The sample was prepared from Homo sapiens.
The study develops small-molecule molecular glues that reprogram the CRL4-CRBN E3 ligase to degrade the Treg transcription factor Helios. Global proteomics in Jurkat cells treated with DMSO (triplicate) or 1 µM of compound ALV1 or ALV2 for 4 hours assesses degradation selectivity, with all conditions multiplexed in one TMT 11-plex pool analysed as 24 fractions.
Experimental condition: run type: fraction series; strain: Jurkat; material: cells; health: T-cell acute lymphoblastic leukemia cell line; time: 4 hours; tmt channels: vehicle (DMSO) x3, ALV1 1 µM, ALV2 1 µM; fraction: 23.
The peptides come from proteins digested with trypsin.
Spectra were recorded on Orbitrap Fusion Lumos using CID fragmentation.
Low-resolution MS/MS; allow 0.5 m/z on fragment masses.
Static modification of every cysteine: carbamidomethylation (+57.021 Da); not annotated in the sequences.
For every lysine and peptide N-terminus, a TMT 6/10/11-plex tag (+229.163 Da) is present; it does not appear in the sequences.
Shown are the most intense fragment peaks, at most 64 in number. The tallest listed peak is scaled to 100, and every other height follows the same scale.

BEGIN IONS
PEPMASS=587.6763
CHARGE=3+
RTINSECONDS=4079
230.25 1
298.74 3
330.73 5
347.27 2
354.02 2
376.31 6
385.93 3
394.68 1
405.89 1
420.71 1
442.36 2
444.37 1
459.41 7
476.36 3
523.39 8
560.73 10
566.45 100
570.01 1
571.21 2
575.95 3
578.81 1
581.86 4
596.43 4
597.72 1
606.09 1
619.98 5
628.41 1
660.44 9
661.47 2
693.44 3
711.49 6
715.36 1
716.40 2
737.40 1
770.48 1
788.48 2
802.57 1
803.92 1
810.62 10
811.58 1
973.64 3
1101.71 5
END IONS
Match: LVPTAVYQHM[Oxidation]K (confidence 0.99)
Theoretical neutral mass: 1760.0061 Da
Error: +0.6 ppm
Share of listed intensity explained: 31%
Cleavages seen: 7 of 10
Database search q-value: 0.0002
Source protein: PH-interacting protein (PHIP, Q8WWQ0)
Position in protein: 164-174
Residues whose order the peaks leave open: L1-V2, P3-A5
Labelled peaks:
330.73: y3(2+)
347.27: b5-H2O(2+)
376.31: y1
442.36: b2
476.36: y5(2+)
523.39: y2
581.86: precursor-H2O(3+)
619.98: b9(2+)
660.44: y3
661.47: y3+i
711.49: b5
810.62: b6
811.58: b6+i
973.64: b7
1101.71: b8